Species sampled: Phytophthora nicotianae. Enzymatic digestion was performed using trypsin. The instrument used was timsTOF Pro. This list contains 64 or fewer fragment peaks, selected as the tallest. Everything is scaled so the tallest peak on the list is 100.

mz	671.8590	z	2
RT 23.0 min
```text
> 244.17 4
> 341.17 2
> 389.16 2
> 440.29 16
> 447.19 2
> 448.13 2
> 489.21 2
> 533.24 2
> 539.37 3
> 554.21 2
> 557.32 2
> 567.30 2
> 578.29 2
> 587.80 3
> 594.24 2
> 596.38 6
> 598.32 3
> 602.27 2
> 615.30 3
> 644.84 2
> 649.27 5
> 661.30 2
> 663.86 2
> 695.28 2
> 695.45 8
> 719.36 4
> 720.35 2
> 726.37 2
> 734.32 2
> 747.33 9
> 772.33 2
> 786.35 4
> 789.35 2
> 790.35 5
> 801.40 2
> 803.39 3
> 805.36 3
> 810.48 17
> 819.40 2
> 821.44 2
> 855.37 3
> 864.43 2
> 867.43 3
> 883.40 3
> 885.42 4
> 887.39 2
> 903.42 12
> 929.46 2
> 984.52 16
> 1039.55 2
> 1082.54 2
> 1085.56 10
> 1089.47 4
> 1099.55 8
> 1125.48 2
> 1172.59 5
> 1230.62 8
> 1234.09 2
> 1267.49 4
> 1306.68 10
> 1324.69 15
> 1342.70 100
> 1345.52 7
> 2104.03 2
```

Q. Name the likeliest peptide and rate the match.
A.
1) LGSTC[Propionamide]DVGVPVPK	90%

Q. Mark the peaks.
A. {"244.17": "y2", "440.29": "y4", "596.38": "y6", "695.45": "y7", "810.48": "y8", "984.52": "y9", "1085.56": "y10", "1172.59": "y11", "533.24": "b5", "747.33": "b7", "903.42": "b9", "1099.55": "b11", "578.29": "y11-NH3++", "786.35": "b8-H2O", "885.42": "b9-H2O", "1342.70": "precursor"}

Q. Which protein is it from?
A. Uncharacterized protein (AM587_10001499, A0A0W8CXR0), residues 82 to 94 (not unique: other genes encoding it, 4).